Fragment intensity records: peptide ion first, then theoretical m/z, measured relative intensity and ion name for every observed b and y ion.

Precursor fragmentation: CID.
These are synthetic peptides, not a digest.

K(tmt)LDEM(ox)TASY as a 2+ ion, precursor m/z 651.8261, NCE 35
269.113 ... 26 <y2>
340.150 ... 4 <y3>
431.731 ... 4 <b5++>
441.198 ... 7 <y4>
471.349 ... 8 <b2>
482.255 ... 7 <b6++>
517.773 ... 68 <b7++>
561.289 ... 100 <b8++>
586.376 ... 9 <b3>
588.233 ... 5 <y5>
715.419 ... 6 <b4>
717.276 ... 2 <y6>
832.303 ... 3 <y7>
862.454 ... 17 <b5>
963.502 ... 17 <b6>
1034.539 ... 52 <b7>
1121.571 ... 2 <b8>

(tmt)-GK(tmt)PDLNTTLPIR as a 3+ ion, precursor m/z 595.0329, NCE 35
175.119 ... 2 <y1>
322.728 ... 4 <b2++>
385.256 ... 2 <y3>
428.768 ... 100 <b4++>
485.310 ... 2 <b5++>
498.340 ... 2 <y4>
542.332 ... 3 <b6++>
570.325 ... 2 <y10++>
643.379 ... 8 <b8++>
644.450 ... 2 <b2>
700.435 ... 12 <y6>
748.448 ... 3 <b10++>
804.990 ... 9 <b11++>
814.478 ... 27 <y7>
927.562 ... 27 <y8>
1139.642 ... 2 <y10>

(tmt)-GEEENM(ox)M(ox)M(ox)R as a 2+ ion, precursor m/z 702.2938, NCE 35
416.234 ... 17 <b2>
545.277 ... 50 <b3>
616.225 ... 17 <y4>
674.319 ... 100 <b4>
730.268 ... 33 <y5>
859.311 ... 17 <y6>
988.353 ... 17 <y7>

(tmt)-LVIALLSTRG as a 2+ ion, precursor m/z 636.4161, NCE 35
232.140 ... 2 <y2>
333.188 ... 6 <y3>
343.254 ... 33 <b1>
415.758 ... 4 <y8++>
420.220 ... 7 <y4>
442.323 ... 88 <b2>
465.293 ... 1 <y9++>
533.304 ... 9 <y5>
555.407 ... 82 <b3>
598.900 ... 75 <b9++>
626.444 ... 26 <b4>
646.388 ... 8 <y6>
717.425 ... 79 <y7>
739.528 ... 41 <b5>
830.509 ... 100 <y8>
852.612 ... 19 <b6>
929.578 ... 49 <y9>
939.644 ... 30 <b7>
1040.692 ... 9 <b8>

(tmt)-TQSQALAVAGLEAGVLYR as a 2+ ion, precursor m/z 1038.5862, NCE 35
331.218 ... 5 <b1>
338.182 ... 2 <y2>
451.266 ... 5 <y3>
459.276 ... 13 <b2>
546.308 ... 11 <b3>
550.335 ... 6 <y4>
607.356 ... 8 <y5>
674.367 ... 40 <b4>
678.393 ... 49 <y6>
701.906 ... 3 <y14++>
745.404 ... 61 <b5>
807.436 ... 15 <y7>
809.452 ... 1 <y16++>
858.488 ... 74 <b6>
920.520 ... 9 <y8>
929.525 ... 100 <b7>
977.541 ... 51 <y9>
1028.594 ... 12 <b8>
1048.579 ... 67 <y10>
1099.631 ... 36 <b9>
1147.647 ... 50 <y11>
1156.652 ... 14 <b10>
1218.684 ... 68 <y12>
1269.736 ... 12 <b11>
1331.768 ... 42 <y13>
1398.779 ... 22 <b12>
1402.805 ... 36 <y14>
1469.816 ... 7 <b13>
1526.838 ... 4 <b14>
1530.864 ... 12 <y15>
1617.896 ... 21 <y16>
1625.906 ... 7 <b15>
1738.990 ... 4 <b16>
1745.954 ... 11 <y17>
1902.053 ... 6 <b17>

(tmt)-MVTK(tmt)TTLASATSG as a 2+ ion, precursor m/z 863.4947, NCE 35
361.211 ... 5 <b1>
460.279 ... 8 <b2>
560.844 ... 18 <b6++>
561.327 ... 11 <b3>
606.309 ... 1 <y7>
617.386 ... 46 <b7++>
633.859 ... 1 <y11++>
652.904 ... 81 <b8++>
683.393 ... 1 <y12++>
696.420 ... 85 <b9++>
731.939 ... 74 <b10++>
782.463 ... 100 <b11++>
808.405 ... 7 <y9>
825.979 ... 26 <b12++>
918.585 ... 4 <b4>
1019.632 ... 4 <b5>
1120.680 ... 6 <b6>
1165.663 ... 3 <y10>
1233.764 ... 9 <b7>
1266.710 ... 7 <y11>
1304.801 ... 9 <b8>
1365.779 ... 4 <y12>
1391.833 ... 2 <b9>
1462.870 ... 2 <b10>

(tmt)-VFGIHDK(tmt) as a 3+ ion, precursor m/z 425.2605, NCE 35
314.684 ... 100 <y3++>
329.239 ... 2 <b1>
371.226 ... 2 <y4++>
376.276 ... 40 <y1>
392.239 ... 27 <b5++>
399.737 ... 2 <y5++>
449.753 ... 17 <b6++>
473.271 ... 6 <y6++>
476.307 ... 2 <b2>
491.303 ... 93 <y2>
533.328 ... 26 <b3>
628.362 ... 10 <y3>
646.413 ... 87 <b4>

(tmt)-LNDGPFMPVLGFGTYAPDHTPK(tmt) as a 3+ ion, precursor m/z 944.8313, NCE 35
343.254 ... 4 <b1>
356.221 ... 3 <y4++>
376.276 ... 16 <y1>
457.297 ... 5 <b2>
462.261 ... 12 <y6++>
473.328 ... 65 <y2>
497.780 ... 10 <y7++>
572.324 ... 63 <b3>
574.376 ... 16 <y3>
579.311 ... 8 <y8++>
629.346 ... 15 <b4>
658.346 ... 8 <y10++>
711.435 ... 26 <y4>
731.880 ... 4 <y11++>
760.391 ... 12 <y12++>
816.933 ... 11 <y13++>
826.462 ... 6 <y5>
873.467 ... 33 <b6>
914.993 ... 22 <y15++>
923.515 ... 79 <y6>
980.514 ... 3 <y16++>
994.552 ... 24 <y7>
1004.507 ... 100 <b7>
1101.560 ... 2 <b8>
1102.574 ... 4 <y18++>
1130.059 ... 12 <b19++>
1131.085 ... 62 <y19++>
1157.615 ... 14 <y8>
1180.583 ... 22 <b20++>
1188.598 ... 1 <y20++>
1200.628 ... 28 <b9>
1245.620 ... 3 <y21++>
1258.663 ... 5 <y9>
1313.713 ... 23 <b10>
1315.684 ... 16 <y10>
1370.734 ... 10 <b11>
1462.753 ... 3 <y11>
1517.802 ... 7 <b12>
1519.774 ... 10 <y12>
1574.824 ... 2 <b13>
1632.858 ... 2 <y13>
1675.872 ... 2 <b14>
1828.979 ... 2 <y15>
1838.935 ... 3 <b15>
1909.972 ... 9 <b16>

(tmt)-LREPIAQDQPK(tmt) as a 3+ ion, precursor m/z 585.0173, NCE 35
237.168 ... 2 <y2++>
250.181 ... 1 <b2++>
301.197 ... 3 <y3++>
314.703 ... 5 <b3++>
363.229 ... 1 <b4++>
376.276 ... 20 <y1>
419.771 ... 4 <b5++>
455.290 ... 7 <b6++>
473.328 ... 48 <y2>
499.355 ... 1 <b2>
519.319 ... 16 <b7++>
563.327 ... 1 <y8++>
576.832 ... 100 <b8++>
601.387 ... 14 <y3>
628.398 ... 2 <b3>
640.862 ... 39 <b9++>
689.388 ... 1 <b10++>
705.899 ... 2 <y10++>
716.414 ... 6 <y4>
838.535 ... 3 <b5>
844.473 ... 2 <y5>
909.572 ... 4 <b6>
915.510 ... 2 <y6>
1037.630 ... 2 <b7>
1125.646 ... 2 <y8>
1152.657 ... 5 <b8>
1280.716 ... 2 <b9>

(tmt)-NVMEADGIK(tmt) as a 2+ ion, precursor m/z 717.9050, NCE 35
344.213 ... 17 <b1>
376.276 ... 23 <y1>
443.282 ... 18 <b2>
489.360 ... 3 <y2>
546.381 ... 100 <y3>
574.322 ... 13 <b3>
661.408 ... 9 <y4>
703.365 ... 14 <b4>
732.445 ... 16 <y5>
774.402 ... 9 <b5>
861.488 ... 11 <y6>
889.429 ... 85 <b6>
946.450 ... 8 <b7>
992.528 ... 20 <y7>
1059.534 ... 11 <b8>
1091.597 ... 8 <y8>

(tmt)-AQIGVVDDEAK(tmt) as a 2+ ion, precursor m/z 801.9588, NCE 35
301.207 ... 19 <b1>
376.276 ... 21 <y1>
429.266 ... 60 <b2>
447.313 ... 41 <y2>
542.350 ... 39 <b3>
576.355 ... 100 <y3>
599.371 ... 31 <b4>
691.382 ... 84 <y4>
698.440 ... 74 <b5>
806.409 ... 6 <y5>
905.478 ... 51 <y6>
912.535 ... 87 <b7>
1004.546 ... 15 <y7>
1027.562 ... 100 <b8>
1061.568 ... 96 <y8>
1156.605 ... 30 <b9>
1174.652 ... 35 <y9>
1227.642 ... 14 <b10>
1302.710 ... 9 <y10>